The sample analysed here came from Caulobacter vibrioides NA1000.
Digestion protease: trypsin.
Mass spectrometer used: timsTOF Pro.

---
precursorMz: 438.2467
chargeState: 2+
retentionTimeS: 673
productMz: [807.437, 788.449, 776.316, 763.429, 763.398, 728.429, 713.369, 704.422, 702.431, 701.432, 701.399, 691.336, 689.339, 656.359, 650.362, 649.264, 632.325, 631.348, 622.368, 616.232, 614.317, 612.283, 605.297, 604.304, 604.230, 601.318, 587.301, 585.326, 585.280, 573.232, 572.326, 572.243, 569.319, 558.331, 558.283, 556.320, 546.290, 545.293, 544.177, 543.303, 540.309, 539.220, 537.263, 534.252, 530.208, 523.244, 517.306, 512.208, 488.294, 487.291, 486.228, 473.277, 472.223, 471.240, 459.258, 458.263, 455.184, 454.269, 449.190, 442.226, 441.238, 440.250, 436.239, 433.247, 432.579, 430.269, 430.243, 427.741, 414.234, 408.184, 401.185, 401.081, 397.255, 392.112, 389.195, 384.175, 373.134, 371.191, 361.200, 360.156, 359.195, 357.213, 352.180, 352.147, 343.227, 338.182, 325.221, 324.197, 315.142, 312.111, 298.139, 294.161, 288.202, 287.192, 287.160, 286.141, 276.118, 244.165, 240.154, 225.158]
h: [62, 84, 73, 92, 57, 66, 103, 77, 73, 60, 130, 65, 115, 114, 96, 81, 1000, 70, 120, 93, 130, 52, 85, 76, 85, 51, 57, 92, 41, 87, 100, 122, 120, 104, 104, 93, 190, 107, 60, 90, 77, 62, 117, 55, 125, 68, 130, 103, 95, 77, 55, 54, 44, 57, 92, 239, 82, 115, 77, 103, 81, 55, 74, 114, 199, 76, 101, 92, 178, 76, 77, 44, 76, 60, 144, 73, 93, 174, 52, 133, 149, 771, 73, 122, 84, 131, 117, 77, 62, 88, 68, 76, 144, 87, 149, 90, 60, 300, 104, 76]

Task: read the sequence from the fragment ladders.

The neutral mass of the precursor (m/z 438.2467, 2+) is 874.479 Da.

Start at 19.018 (water plus a proton) and follow the y series from the C-terminus:
y2 244.165: +225.147 = a gap (could be K + P, in either order)
y3 359.195: +115.030 = D
y4 487.291: +128.096 = K
y6 701.432: +214.141 = a gap (could be L/I + T, in either order)
y7 788.449: +87.017 = S
Mass difference, last y ion to MH+: 87.04 = S

In the b series, reading runs from the N-terminus and begins at a proton (1.007):
b 276.118: +275.111 = a gap (could be F + Q, or K + M(+15.99), or M(+15.99) + Q, in either order)
b 389.195: +113.077 = L/I
b 517.306: +128.111 = K
b 632.325: +115.019 = D
End of the b ladder to MH+ - H2O: 225.15 = a gap (could be K + P, in either order)

Given the precursor mass, the b ion at 276.118 and the y ion at 701.432 break bonds that are 101.06 apart: T

That gives SSTLKD[225.147 Da]; these steps do not settle the rest. Leu and Ile weigh the same, so both are written L.

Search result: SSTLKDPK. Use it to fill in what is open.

225.147: PK, 225.148 by calculation
Its calculated mass is 874.476 Da, and the precursor gives 874.479.

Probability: 95%
Annotation: y2+ = 244.165, b3+ = 276.118, internal LKD = 357.213, y3+ = 359.195, b4-H2O+ = 371.191, b4+ = 389.195, internal STLK = 430.269, internal LKDP = 454.269, internal TLKD = 458.263, y4+ = 487.291, b5+ = 517.306, b6-H2O+ = 614.317, b6+ = 632.325, y6+ = 701.432, y7+ = 788.449